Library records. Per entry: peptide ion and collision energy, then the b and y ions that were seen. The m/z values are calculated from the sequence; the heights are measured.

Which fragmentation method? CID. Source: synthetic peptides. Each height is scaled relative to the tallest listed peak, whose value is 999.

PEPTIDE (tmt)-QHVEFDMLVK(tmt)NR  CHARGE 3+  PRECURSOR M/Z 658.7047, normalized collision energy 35
(248.147, 30) b2^2
(289.162, 10) y2
(323.714, 10) y3^2
(358.229, 80) b1
(362.203, 60) b4^2
(373.248, 20) y4^2
(429.790, 20) y5^2
(435.737, 30) b5^2
(493.251, 290) b6^2
(495.288, 999) b2
(552.823, 30) y7^2
(558.771, 120) b7^2
(594.356, 80) b3
(615.313, 50) b8^2
(626.358, 210) y8^2
(646.420, 110) y3
(664.847, 20) b9^2
(690.879, 110) y9^2
(723.399, 110) b4
(740.413, 120) y10^2
(745.488, 50) y4
(808.943, 350) y11^2
(843.476, 70) b10^2
(858.572, 30) y5
(870.467, 10) b5
(900.498, 250) b11^2
(985.494, 360) b6
(989.613, 30) y6
(1104.640, 20) y7
(1116.535, 10) b7
(1229.619, 10) b8
(1380.751, 10) y9

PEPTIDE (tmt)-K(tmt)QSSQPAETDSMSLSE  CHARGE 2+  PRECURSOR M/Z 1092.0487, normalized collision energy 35
(587.428, 100) b1
(653.281, 20) y6
(657.875, 270) b8^2
(708.398, 110) b9^2
(715.487, 80) b2
(765.912, 989) b10^2
(768.308, 10) y7
(802.519, 70) b3
(809.428, 340) b11^2
(869.356, 30) y8
(874.948, 410) b12^2
(889.551, 110) b4
(918.464, 729) b13^2
(975.006, 390) b14^2
(998.398, 10) y9
(1017.609, 999) b5
(1018.522, 589) b15^2
(1069.435, 10) y10
(1114.662, 10) b6
(1166.488, 230) y11
(1185.699, 140) b7
(1314.742, 240) b8
(1381.579, 10) y13
(1415.789, 50) b9
(1530.816, 120) b10
(1596.669, 10) y15
(1617.848, 30) b11
(1748.889, 30) b12

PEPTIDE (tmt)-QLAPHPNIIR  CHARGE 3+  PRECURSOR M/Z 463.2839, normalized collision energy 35
(175.119, 40) y1
(288.203, 20) y2
(306.695, 290) y5^2
(358.229, 60) b1
(375.224, 370) y6^2
(388.734, 370) b5^2
(401.287, 60) y3
(423.751, 100) y7^2
(437.261, 10) b6^2
(471.313, 130) b2
(494.282, 30) b7^2
(515.330, 110) y4
(542.350, 609) b3
(550.824, 90) b8^2
(607.366, 90) b9^2
(612.383, 999) y5
(639.403, 120) b4
(749.442, 40) y6
(776.462, 150) b5
(846.494, 40) y7

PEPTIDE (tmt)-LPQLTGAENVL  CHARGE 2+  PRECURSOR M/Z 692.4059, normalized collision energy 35
(343.254, 999) b1
(568.366, 500) b3
(602.314, 250) y6
(681.450, 250) b4
(782.497, 500) b5
(910.556, 500) b7
(1039.599, 500) b8
(1041.557, 999) y10
(1153.641, 250) b9

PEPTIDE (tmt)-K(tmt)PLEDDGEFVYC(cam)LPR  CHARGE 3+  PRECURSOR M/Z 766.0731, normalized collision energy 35
(294.218, 20) b1^2
(385.256, 20) y3
(399.286, 10) b3^2
(463.807, 20) b4^2
(521.321, 80) b5^2
(545.286, 10) y4
(578.834, 120) b6^2
(587.428, 40) b1
(607.345, 10) b7^2
(671.866, 90) b8^2
(708.350, 50) y5
(745.401, 999) b9^2
(750.327, 20) y12^2
(794.935, 50) b10^2
(807.418, 30) y6
(855.396, 10) y14^2
(876.466, 20) b11^2
(954.487, 30) y7
(956.482, 30) b12^2
(1061.550, 20) b14^2
(1140.551, 60) y9
(1255.578, 30) y10
(1709.784, 20) y14